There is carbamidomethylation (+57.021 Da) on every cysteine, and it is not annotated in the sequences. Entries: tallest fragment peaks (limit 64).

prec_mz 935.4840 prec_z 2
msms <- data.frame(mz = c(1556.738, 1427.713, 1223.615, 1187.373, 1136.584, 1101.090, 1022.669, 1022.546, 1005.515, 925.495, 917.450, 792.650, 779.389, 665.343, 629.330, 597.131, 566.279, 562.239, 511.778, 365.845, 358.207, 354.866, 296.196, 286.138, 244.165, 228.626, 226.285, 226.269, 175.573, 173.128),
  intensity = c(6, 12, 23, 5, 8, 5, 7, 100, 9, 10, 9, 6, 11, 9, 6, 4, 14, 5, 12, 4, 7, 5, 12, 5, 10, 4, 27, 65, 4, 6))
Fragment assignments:
ion	m/z
y2	244.165
y3	358.207
y8	925.495
y9	1022.546
y9++	511.778
y10	1136.584
y11	1223.615
y13	1427.713
y14	1556.738
y9-NH3	1005.515
b3-H2O	296.196
b6-H2O	629.330
internal VEG	286.138
internal PPLEE	566.279
internal PPLEEV	665.343
Candidate peptides:
  LTVEGFSNPPLEEVNPK | near certain
Modified residues: none; Mass error: +0.8 ppm; Bonds covered: 8 of 16; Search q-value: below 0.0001; Neutral mass: 1868.953 Da; Order taken from the database: L1-V3, G5-F6, P10-V14, P16-K17

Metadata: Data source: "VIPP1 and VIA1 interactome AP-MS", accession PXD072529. Species listed for the study: Synechocystis sp. PCC 6803 and Chlamydomonas reinhardtii. Digitonin lysis, anti-VIPP1 (Protein A Dynabeads) or anti-FLAG M2 immunoprecipitation, SDS-PAGE, in-gel reduction, alkylation and trypsin digestion; nano-LC C18 with Orbitrap Exploris 480 FAIMS DDA or Orbitrap Astral DIA. Sample conditions: extract: co-immunoprecipitation eluate, in-gel trypsin digest. Digested with trypsin. Spectra were acquired by HCD fragmentation.